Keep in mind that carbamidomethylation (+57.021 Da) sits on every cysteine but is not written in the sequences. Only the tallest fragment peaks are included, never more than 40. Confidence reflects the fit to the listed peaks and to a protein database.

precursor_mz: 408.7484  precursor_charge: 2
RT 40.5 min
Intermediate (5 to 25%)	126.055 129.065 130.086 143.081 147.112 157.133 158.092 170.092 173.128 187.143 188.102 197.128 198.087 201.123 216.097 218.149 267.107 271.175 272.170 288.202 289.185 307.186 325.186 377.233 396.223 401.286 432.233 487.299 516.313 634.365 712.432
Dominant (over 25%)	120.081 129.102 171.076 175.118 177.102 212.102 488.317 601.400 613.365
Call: NTLSIIR
Chance of being right: 0.98
Modified residues: none; Chemical formula: C35H65N11O11; Theoretical neutral mass: 815.4865 Da; Intensity explained: 34%; Bond coverage: 5 of 6; Species: Mus musculus; Order not shown by the fragments: N1-T2
Matched peaks:
y4+: 488.317
y5+: 601.400
y1+: 175.118
a2+: 188.102
y2-NH3+: 271.175
b2-H2O+: 198.087
y3+: 401.286
y2+: 288.202
b2+: 216.097
y1-NH3+: 158.092

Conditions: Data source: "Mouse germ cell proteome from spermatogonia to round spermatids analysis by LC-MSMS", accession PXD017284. The biological source of the sample is Mus musculus. Sample conditions: material: male germ cells; fraction: fraction 4. Cleavage enzyme: trypsin. Acquisition: HCD on Q Exactive HF.